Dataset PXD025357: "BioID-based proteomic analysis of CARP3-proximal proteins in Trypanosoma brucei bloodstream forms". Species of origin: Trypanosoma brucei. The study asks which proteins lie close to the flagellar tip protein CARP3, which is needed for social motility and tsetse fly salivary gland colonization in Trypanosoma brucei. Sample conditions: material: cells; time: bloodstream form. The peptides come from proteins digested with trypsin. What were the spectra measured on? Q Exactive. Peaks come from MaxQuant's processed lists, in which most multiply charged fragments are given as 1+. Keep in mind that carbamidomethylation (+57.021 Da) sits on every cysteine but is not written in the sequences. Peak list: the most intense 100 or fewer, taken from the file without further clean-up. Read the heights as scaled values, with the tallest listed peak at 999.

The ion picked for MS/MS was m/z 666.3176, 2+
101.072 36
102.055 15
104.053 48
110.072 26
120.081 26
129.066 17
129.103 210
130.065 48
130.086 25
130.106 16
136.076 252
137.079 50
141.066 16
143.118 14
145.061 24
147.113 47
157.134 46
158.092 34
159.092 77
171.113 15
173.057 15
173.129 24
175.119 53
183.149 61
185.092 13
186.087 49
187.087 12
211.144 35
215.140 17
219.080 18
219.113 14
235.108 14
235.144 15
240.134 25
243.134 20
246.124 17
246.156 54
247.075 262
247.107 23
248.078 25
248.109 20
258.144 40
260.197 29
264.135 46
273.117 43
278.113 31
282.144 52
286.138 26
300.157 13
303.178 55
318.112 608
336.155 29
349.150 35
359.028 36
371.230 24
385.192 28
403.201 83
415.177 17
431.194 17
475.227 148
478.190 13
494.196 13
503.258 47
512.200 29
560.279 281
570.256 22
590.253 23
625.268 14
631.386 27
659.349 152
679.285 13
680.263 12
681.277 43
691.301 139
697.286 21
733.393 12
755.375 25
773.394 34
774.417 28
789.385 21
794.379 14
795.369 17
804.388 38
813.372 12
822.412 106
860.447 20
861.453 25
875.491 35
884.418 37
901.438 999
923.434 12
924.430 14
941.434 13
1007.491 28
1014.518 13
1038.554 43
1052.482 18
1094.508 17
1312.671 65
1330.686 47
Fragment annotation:
* 303.178 = y2+
* 475.227 = y4+
* 590.253 = y5+
* 691.301 = y6+
* 804.388 = y7+
* 901.438 = y8+
* 1014.518 = y9+
* 247.075 = b2+
* 318.112 = b3+
* 431.194 = b4+
* 129.066 = y1-H2O+
* 884.418 = y8-NH3+
* 219.080 = a2+
* 403.201 = a4+
* 145.061 = int(DG-CO)
* 173.057 = int(DG)
* 183.149 = int(IP-CO)
* 211.144 = int(IP)
* 215.140 = int(IT)
* 300.157 = int(DAI)
* 101.072 = immonium Q
* 104.053 = immonium M
* 248.078 = b2+ iso1
Assignment: MDAIPITDGDRQ [high]
Elemental formula: C54H90N16O21S
Calculated mass: 1330.6187 Da
Precursor error: +1.4 ppm
Intensity explained: 48%
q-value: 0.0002
Species: Trypanosoma brucei
Observed mass: 1330.621 Da